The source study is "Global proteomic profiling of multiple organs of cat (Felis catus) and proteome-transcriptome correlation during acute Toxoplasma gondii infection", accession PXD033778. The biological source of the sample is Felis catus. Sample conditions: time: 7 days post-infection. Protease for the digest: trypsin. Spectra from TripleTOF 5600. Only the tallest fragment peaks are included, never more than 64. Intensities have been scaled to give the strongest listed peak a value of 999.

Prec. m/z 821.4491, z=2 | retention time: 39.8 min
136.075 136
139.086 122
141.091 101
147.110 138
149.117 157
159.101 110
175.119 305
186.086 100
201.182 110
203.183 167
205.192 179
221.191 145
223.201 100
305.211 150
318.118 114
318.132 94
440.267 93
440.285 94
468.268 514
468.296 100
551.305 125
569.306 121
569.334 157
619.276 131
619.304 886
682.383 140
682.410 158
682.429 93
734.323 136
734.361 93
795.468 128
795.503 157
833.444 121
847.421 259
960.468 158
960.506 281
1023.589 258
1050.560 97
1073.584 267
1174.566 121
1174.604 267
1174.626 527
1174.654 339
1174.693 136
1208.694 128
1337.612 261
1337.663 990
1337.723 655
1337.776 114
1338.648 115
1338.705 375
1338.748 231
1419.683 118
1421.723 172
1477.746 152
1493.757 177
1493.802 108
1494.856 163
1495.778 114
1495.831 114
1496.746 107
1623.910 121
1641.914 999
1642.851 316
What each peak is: {"Imm-Y": 136.075, "y1": 175.119, "y2-NH3": 318.118, "a1": 440.285, "b1": 468.268, "b2-H2O": 551.305, "b2": 569.334, "y5": 619.304, "b3": 682.410, "y6": 734.323, "b4": 795.503, "y7": 847.421, "y8": 960.506, "b6": 1023.589, "y9": 1073.584, "y10": 1174.626, "b8": 1208.694, "p": 1641.914}
Peptide: [iTRAQ8plex]-YTIILDNAVC[Carbamidomethyl]R (near certain, 99%)
Modifications: an iTRAQ 8-plex tag on the N-terminus and carbamidomethylation on C10; Calculated mass: 1640.8863 Da; Error: -1.6 ppm; Matched intensity: 40%; Bond coverage: 8 of 10; Protein match: Titin (TTN, A0ABI8A553); Measured neutral mass: 1640.884 Da